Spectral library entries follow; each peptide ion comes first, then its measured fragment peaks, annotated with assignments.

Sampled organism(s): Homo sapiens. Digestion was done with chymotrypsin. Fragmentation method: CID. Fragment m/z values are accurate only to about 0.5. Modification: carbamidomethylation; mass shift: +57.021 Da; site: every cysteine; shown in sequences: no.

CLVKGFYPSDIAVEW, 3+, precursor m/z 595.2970
<peaks>
187.15 / 32
188.09 / 127 [y1-NH3]
205.13 / 232 [y1]
206.13 / 24
270.13 / 28
298.14 / 27
316.15 / 269 [y2-H2O]
317.27 / 37
334.15 / 173 [y2]
335.15 / 26
355.08 / 49
356.01 / 50
357.06 / 111
358.01 / 21
373.09 / 24 [b3]
408.36 / 19
433.16 / 23 [y3]
484.42 / 27
496.20 / 20
501.40 / 21 [b4]
521.79 / 20
527.18 / 39
532.33 / 17
577.26 / 71
578.02 / 46
579.11 / 21
580.40 / 22
583.34 / 77
584.32 / 49
586.61 / 21
640.99 / 18
644.50 / 19
647.32 / 19
668.64 / 25
676.62 / 184 [b12++]
677.45 / 53
695.90 / 25
705.29 / 22 [b6]
712.31 / 36
715.60 / 17
716.98 / 21
718.07 / 23
726.06 / 476 [b13++]
726.93 / 136
728.27 / 23
733.08 / 36
741.03 / 28
746.31 / 16
776.23 / 25
777.19 / 26
781.41 / 32
782.61 / 92
786.37 / 91
790.61 / 999 [b14++]
791.46 / 174
792.10 / 30
792.73 / 17
793.89 / 17
800.21 / 22
828.04 / 130
868.41 / 47 [b7]
869.39 / 34 [b7 13C]
870.49 / 18
997.52 / 18
</peaks>
Assignment confidence: 99%